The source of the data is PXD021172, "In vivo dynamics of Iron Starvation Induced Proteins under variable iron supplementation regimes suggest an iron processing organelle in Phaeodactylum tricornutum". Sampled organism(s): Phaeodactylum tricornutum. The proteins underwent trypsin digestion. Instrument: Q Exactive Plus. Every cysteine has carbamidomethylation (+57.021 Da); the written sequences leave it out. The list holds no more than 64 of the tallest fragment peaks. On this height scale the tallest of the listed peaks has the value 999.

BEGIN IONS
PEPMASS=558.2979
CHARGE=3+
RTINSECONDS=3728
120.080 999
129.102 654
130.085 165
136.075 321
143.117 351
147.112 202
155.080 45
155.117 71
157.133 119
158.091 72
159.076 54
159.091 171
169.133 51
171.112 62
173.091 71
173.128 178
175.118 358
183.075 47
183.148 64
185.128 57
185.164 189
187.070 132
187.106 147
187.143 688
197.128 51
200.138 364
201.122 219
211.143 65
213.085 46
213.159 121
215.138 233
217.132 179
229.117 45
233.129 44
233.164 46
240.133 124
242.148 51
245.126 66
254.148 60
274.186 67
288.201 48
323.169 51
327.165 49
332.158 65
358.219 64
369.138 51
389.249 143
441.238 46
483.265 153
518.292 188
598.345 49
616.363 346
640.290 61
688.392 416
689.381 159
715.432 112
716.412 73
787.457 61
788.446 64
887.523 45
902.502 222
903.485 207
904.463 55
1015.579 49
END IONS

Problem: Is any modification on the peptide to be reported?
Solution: None to report.

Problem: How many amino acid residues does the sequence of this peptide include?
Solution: Number of residues: 16.

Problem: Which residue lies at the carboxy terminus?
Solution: R, arginine.

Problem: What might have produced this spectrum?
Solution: EAEGVATIDVAVETLR, near certain, 99%

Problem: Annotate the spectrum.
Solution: 175.118 is y1 | 288.201 is y2 | 389.249 is y3 | 518.292 is y4 | 688.392 is y6 | 787.457 is y7 | 902.502 is y8 | 1015.579 is y9 | 158.091 is y1-17 | 183.075 is b2-18 | 369.138 is b4-18 | 640.290 is b7-18 | 173.091 is a2

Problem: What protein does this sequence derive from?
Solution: Uncharacterized protein (PTTT1_LOCUS47237, A0A8J9TLQ0), residues 223 to 238.